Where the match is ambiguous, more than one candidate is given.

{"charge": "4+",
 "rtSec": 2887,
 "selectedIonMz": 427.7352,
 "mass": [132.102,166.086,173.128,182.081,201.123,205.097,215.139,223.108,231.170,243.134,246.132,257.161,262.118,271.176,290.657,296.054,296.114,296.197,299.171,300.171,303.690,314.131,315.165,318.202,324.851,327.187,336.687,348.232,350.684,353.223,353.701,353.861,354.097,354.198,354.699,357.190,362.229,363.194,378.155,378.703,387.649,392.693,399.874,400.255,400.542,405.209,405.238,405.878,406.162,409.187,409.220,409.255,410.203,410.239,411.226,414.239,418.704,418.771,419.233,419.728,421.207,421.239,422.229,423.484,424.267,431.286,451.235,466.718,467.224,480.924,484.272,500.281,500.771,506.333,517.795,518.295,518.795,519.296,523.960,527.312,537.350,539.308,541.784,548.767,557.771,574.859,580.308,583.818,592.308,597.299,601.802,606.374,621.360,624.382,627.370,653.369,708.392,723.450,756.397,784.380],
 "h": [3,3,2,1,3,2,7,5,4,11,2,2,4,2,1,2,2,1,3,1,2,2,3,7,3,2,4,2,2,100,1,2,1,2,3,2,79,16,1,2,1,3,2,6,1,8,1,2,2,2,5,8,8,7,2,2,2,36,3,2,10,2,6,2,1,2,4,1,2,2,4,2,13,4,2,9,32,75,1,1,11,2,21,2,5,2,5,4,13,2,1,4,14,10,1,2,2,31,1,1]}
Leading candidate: RQKNM[Oxidation]LNVSDVKLF
Est. probability: 90%
Molecular formula: C74H126N22O22S
Error: -1.2 ppm
Intensity explained: 9%
Bonds covered: 6 of 13
Source protein: Eukaryotic translation initiation factor 3 subunit B (CHLRE_03g190100v5, A8IRV6)
Organism: Chlamydomonas reinhardtii
Order taken from the database: R1-M5, L6-N7, V11-L13
Peak labels:
- y1 +F, 166.086
- y4 +VKL, 506.333
- y5 +D, 621.360
- y6 +S, 708.392
- y6 2+, 354.699
- y9 2+ +LNV, 517.795
- b7 2+, 451.235
- b8 2+ +V, 500.771
- b9 3+ +S, 363.194
- b10 2+ +D, 601.802

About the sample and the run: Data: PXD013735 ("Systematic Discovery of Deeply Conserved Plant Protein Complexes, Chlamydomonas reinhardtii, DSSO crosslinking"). Derived from Chlamydomonas reinhardtii. The sample: run type: fraction series; strain: UTEX 90; material: whole-cell native extract; treatment: DSSO crosslinking (0.5 mM, 1 hour); extract: size exclusion chromatography fraction of native extract; fraction: SEC fraction 13. For digestion, chymotrypsin was used. Instrument: Orbitrap Fusion Lumos, CID.